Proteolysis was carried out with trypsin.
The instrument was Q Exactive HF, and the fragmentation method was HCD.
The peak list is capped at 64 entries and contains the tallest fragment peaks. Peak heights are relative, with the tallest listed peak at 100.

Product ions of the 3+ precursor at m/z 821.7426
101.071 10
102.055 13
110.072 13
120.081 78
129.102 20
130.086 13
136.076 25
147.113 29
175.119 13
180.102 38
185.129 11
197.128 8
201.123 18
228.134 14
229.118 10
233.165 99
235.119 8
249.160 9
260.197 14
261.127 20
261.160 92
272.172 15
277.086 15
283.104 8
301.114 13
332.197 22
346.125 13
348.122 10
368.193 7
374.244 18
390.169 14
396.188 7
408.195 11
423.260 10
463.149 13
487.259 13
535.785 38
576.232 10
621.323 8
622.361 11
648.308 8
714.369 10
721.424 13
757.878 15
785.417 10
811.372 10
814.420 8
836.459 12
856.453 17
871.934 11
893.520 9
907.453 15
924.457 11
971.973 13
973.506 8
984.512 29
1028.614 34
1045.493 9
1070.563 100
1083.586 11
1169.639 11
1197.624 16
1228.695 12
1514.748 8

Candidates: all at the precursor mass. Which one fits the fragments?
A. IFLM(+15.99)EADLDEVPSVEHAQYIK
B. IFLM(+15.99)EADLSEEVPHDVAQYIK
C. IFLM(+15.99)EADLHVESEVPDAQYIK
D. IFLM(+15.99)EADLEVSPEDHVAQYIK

Best fit: B
Matched b and y ions stand at 13 for A, 21 for B, 13 for C and 16 for D.

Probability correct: 0.99
Explained peaks:
Q immonium 101.071
E immonium 102.055
H immonium 110.072
F immonium 120.081
y(1)-H2O 129.102
y(1)-NH3 130.086
Y immonium 136.076
y(1) 147.113
int(VP) 197.128
int(LS) 201.123
int(DL) 229.118
a(2) 233.165
int(PH) 235.119
y(2) 260.197
int(LM(+15.99)) 261.127
b(2) 261.160
int(M(+15.99)E) 277.086
int(SEE) 346.125
int(M(+15.99)EA) 348.122
b(3) 374.244
int(LM(+15.99)E) 390.169
int(FLM(+15.99)) 408.195
y(3) 423.260
int(M(+15.99)EAD) 463.149
y(8)^2+ 487.259
y(9)^2+ 535.785
y(5) 622.361
int(PHDVAQ) 648.308
y(12)^2+ 714.369
y(6) 721.424
y(13)^2+ 757.878
y(14)^2+ 814.420
y(7) 836.459
y(15)^2+ 871.934
y(16)^2+ 907.453
y(17)^2+ 971.973
y(8) 973.506
y(18)^2+ 1045.493
y(9) 1070.563
y(10) 1169.639
y(13) 1514.748
Probably mixed in: LAFLNVQAAEEALPR [z=2] - y(1) 175.119, b(2) 185.129, y(2) 272.172, b(3) 332.197, y(7) 785.417, y(8) 856.453, y(9) 984.512, y(10) 1083.586, y(11) 1197.624